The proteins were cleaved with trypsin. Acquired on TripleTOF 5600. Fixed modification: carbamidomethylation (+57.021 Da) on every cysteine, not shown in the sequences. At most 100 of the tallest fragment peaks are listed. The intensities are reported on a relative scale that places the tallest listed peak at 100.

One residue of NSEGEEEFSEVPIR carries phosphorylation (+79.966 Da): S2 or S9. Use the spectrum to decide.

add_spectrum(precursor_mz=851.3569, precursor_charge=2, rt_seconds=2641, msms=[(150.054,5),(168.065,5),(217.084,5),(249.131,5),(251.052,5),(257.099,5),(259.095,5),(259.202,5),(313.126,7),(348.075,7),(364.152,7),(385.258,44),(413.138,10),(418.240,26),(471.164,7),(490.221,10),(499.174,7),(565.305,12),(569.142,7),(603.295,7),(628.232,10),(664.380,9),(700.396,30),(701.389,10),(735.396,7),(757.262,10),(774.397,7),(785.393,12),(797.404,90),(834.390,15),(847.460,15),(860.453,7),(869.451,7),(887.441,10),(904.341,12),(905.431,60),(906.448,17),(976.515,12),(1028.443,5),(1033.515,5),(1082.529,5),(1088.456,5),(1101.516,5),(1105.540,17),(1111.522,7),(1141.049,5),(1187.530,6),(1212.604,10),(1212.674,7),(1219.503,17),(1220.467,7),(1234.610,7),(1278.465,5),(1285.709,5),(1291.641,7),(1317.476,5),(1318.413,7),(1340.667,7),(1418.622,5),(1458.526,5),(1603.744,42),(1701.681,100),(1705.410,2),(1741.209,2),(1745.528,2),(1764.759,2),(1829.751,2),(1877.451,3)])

The modification sits at S2, so the peptide is NS[Phospho]EGEEEFSEVPIR. A modification at S2 accounts for y_6 at 700.396, y_7 at 847.460 and y_9 at 1105.540, whereas one at S9 does not.

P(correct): 0.99
Explained peaks: {"364.152": "int EFS", "385.258": "y_3", "499.174": "b_5-H3PO4", "628.232": "b_6-H3PO4", "700.396": "y_6", "757.262": "b_7-H3PO4", "847.460": "y_7", "904.341": "b_8-H3PO4", "976.515": "y_8", "1105.540": "y_9", "1219.503": "b_11-H3PO4", "1234.610": "y_10", "1291.641": "y_11", "1317.476": "b_11"}